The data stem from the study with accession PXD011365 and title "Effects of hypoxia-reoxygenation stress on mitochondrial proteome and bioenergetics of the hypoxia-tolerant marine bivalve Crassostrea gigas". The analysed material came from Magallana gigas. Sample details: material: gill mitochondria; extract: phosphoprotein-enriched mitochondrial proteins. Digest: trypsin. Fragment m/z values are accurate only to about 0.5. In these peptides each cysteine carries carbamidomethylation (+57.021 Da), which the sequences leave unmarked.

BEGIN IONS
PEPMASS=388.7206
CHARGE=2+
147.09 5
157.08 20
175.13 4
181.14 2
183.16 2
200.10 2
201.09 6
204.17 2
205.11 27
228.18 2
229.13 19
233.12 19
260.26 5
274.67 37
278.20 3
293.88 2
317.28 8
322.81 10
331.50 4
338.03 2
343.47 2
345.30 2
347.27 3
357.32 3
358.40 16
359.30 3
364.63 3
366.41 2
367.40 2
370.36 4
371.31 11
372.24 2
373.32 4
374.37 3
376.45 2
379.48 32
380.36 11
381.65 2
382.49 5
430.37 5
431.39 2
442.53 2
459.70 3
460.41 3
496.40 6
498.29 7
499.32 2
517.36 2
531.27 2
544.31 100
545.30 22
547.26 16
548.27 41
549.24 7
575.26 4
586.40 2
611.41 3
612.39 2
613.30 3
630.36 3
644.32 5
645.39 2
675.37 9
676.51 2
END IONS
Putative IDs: {"TMNIGIK": 0.70, "TMNLGIK": 0.25}
The sequence fits with Ile and with Leu.
Fragment assignments (first sequence): 147.09 -> y1 | 205.11 -> a2 | 233.12 -> b2 | 260.26 -> y2 | 317.28 -> y3 | 379.48 -> parent-H2O²⁺ | 430.37 -> y4 | 517.36 -> b5 | 544.31 -> y5 | 545.30 -> y5 M+1 | 613.30 -> b6-NH3 | 630.36 -> b6 | 675.37 -> y6 | 676.51 -> y6 M+1